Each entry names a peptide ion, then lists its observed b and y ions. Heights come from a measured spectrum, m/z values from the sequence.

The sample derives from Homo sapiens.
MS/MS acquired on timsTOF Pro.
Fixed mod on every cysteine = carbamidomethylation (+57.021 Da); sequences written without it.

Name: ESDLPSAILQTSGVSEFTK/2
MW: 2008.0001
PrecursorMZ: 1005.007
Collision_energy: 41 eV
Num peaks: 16
332.109 999 b(3)
395.229 497 y(3)
445.193 630 b(4)
524.271 527 y(4)
542.246 400 b(5)
611.304 460 y(5)
700.315 520 b(7)
710.372 460 y(6)
767.393 291 y(7)
813.399 339 b(8)
854.425 339 y(8)
926.483 309 b(9)
955.473 339 y(9)
1083.532 285 y(10)
1196.616 212 y(11)
1564.822 327 y(15)

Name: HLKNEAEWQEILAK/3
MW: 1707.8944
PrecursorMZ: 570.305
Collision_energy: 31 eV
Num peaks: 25
218.150 263 y(2)
251.150 431 b(2)
311.669 518 b(5)++
331.234 377 y(3)
379.245 359 b(3)
411.709 418 b(7)++
444.253 999 y(7)++
444.318 490 y(4)
493.288 313 b(4)
504.749 731 b(8)++
568.778 672 b(9)++
573.361 213 y(5)
622.331 109 b(5)
633.299 313 b(10)++
689.841 490 b(11)++
693.368 336 b(6)
701.419 831 y(6)
729.883 232 y(12)++
781.902 223 b(13)++
786.425 300 y(13)++
822.410 481 b(7)
887.499 177 y(7)
1008.490 200 b(8)
1016.541 91 y(8)
1087.578 191 y(9)

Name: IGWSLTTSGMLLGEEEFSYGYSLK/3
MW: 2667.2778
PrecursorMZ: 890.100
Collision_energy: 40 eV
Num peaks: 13
347.229 351 y(3)
444.224 377 b(4)
510.292 767 y(4)
557.308 596 b(5)
567.314 999 y(5)
730.377 212 y(6)
817.409 66 y(7)
964.477 344 y(8)
1034.498 146 b(10)
1093.520 344 y(9)
1147.582 284 b(11)
1408.627 165 y(12)
1575.772 331 b(15)

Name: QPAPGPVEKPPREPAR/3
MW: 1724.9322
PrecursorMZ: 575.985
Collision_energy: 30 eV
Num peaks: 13
343.209 356 y(3)
411.733 272 y(7)++
475.780 141 y(8)++
501.274 544 b(10)++
540.301 474 y(9)++
589.836 310 y(10)++
638.362 338 y(11)++
666.873 628 y(12)++
715.399 999 y(13)++
750.918 427 y(14)++
799.444 286 y(15)++
822.458 150 y(7)
950.553 263 y(8)

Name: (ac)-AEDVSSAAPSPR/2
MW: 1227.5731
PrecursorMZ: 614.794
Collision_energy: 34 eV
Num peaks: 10
358.124 691 b(3)
456.257 511 y(4)
457.193 654 b(4)
527.294 533 y(5)
544.225 699 b(5)
598.331 999 y(6)
685.363 466 y(7)
772.395 436 y(8)
871.463 413 y(9)
986.490 458 y(10)

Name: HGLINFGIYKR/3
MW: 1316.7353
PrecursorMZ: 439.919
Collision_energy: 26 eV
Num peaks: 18
233.642 502 y(3)++
268.153 731 b(5)++
303.214 853 y(2)
308.172 336 b(3)
318.695 390 y(5)++
421.256 643 b(4)
449.251 400 y(7)++
466.277 414 y(3)
508.272 44 b(9)++
535.299 366 b(5)
572.319 307 b(10)++
579.361 546 y(4)
636.383 999 y(5)
682.367 595 b(6)
739.389 336 b(7)
783.451 366 y(6)
897.494 180 y(7)
1010.578 122 y(8)

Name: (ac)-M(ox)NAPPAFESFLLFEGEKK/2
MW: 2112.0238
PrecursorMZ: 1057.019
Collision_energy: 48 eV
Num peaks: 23
190.053 264 b(1)
275.208 163 y(2)
304.096 999 b(2)
375.133 879 b(3)
404.250 125 y(3)
461.272 102 y(4)
472.186 271 b(4)
569.239 116 b(5)
590.314 197 y(5)
640.276 171 b(6)
737.383 120 y(6)
787.344 43 b(7)
850.467 142 y(7)
916.387 154 b(8)
963.551 243 y(8)
1003.419 110 b(9)
1110.619 116 y(9)
1197.651 93 y(10)
1263.571 145 b(11)
1326.694 95 y(11)
1473.762 59 y(12)
1544.800 59 y(13)
1641.852 58 y(14)

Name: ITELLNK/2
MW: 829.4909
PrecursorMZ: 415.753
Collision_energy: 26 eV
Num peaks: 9
215.139 279 b(2)
261.156 385 y(2)
344.182 788 b(3)
374.240 302 y(3)
457.266 350 b(4)
487.324 234 y(4)
570.350 226 b(5)
616.366 773 y(5)
717.414 999 y(6)

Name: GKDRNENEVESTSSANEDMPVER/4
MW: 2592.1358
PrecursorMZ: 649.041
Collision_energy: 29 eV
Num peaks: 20
316.165 676 y(5)++
403.230 299 y(3)
472.215 431 b(8)++
495.221 401 y(8)++
500.283 933 y(4)
586.271 449 b(10)++
631.323 550 y(5)
680.310 568 b(12)++
700.337 526 b(6)
723.826 490 b(13)++
746.350 311 y(6)
767.342 497 b(14)++
776.333 233 y(14)++
802.861 999 b(15)++
859.882 508 b(16)++
875.393 706 y(7)
924.404 431 b(17)++
981.917 838 b(18)++
989.436 425 y(8)
1042.491 323 b(9)

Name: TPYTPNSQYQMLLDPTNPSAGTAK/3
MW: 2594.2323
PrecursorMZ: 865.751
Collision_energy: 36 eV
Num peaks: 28
319.198 497 y(3)
362.171 224 b(3)
373.196 336 y(8)++
376.219 351 y(4)
447.256 317 y(5)
463.219 253 b(4)
472.246 502 y(10)++
529.759 463 y(11)++
534.288 424 y(6)
586.301 478 y(12)++
631.341 828 y(7)
674.314 463 b(6)
745.384 327 y(8)
761.346 214 b(7)
772.393 239 y(15)++
846.432 195 y(9)
889.405 297 b(8)
943.484 882 y(10)
961.470 312 y(18)++
1052.468 283 b(9)
1058.511 999 y(11)
1067.018 443 y(20)++
1171.595 283 y(12)
1180.527 390 b(10)
1284.679 166 y(13)
1311.567 117 b(11)
1415.720 322 y(14)
1424.651 278 b(12)